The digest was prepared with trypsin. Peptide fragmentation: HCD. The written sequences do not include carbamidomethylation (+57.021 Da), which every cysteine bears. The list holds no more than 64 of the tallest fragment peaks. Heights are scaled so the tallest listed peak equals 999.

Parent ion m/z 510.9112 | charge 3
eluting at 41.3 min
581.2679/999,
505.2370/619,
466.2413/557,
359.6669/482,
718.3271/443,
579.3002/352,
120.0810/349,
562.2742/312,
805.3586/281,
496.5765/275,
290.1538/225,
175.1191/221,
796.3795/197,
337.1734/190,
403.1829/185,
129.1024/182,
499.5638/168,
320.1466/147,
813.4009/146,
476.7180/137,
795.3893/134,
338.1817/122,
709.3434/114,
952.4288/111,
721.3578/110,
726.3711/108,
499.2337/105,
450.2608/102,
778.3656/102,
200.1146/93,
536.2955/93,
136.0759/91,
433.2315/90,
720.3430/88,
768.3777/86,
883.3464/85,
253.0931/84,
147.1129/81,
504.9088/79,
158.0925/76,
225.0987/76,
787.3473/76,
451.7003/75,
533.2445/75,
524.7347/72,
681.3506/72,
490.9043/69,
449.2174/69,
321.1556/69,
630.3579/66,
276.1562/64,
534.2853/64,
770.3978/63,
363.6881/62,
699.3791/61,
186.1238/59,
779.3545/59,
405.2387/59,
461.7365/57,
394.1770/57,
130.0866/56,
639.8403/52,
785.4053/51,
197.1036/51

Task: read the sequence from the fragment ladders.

The uncharged mass of the precursor at m/z 510.9112 (3+) is 1529.712 Da.

y ladder, starting at 19.018 for water plus a proton, read from the C-terminus:
y1 175.1191: +156.1013 = R
y2 338.1817: +163.0626 = Y
y3 466.2413: +128.0596 = Q
y4 581.2679: +115.0266 = D
y5 718.3271: +137.0592 = H
y6 805.3586: +87.0315 = S
y7 952.4288: +147.0702 = F
What is left from the last y ion to MH+: 578.29 = an unassigned stretch

b-ion ladder, read starting at the N-terminus, from a single proton (1.007):
b? 200.1146: +199.1073 = tentatively A + Q, order unknown
b? 337.1734: +137.0588 = H
b? 450.2608: +113.0874 = L/I
b? 579.3002: +129.0394 = E
b? 726.3711: +147.0709 = F
b? 813.4009: +87.0298 = S

Reading, N- to C-terminus: {199.1073}HLEFSHDQYR (unresolved stretches are given as masses). Mass does not tell L from I, so L stands for either.

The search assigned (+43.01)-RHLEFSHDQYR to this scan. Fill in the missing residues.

(+43.01)-R weighs 199.107, for the gap of 199.1073.
The whole peptide comes to 1529.712 Da, against 1529.712 measured.

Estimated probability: 99%
Labelled peaks:
immonium F	120.0810
immonium Y	136.0759
y1-NH3	158.0925
y1	175.1191
internal-SH-CO	197.1036
b1	200.1146
internal-SH	225.0987
internal-HD	253.0931
b4 2+	290.1538
b2-NH3	320.1466
y2-NH3	321.1556
b2	337.1734
y2	338.1817
y5 2+	359.6669
b5 2+	363.6881
y6-H2O 2+	394.1770
y6 2+	403.1829
b3-NH3	433.2315
y3-NH3	449.2174
b3	450.2608
y3	466.2413
y7 2+	476.7180
p-H2O 3+	504.9088
p-NH3 3+	505.2370
b8-NH3 2+	524.7347
b8 2+	533.2445
b4-NH3	562.2742
b4	579.3002
y4	581.2679
b5-NH3	709.3434
y5	718.3271
b5	726.3711
a6	785.4053
y6-H2O	787.3473
b6-H2O	795.3893
b6-NH3	796.3795
y6	805.3586
b6	813.4009
y7	952.4288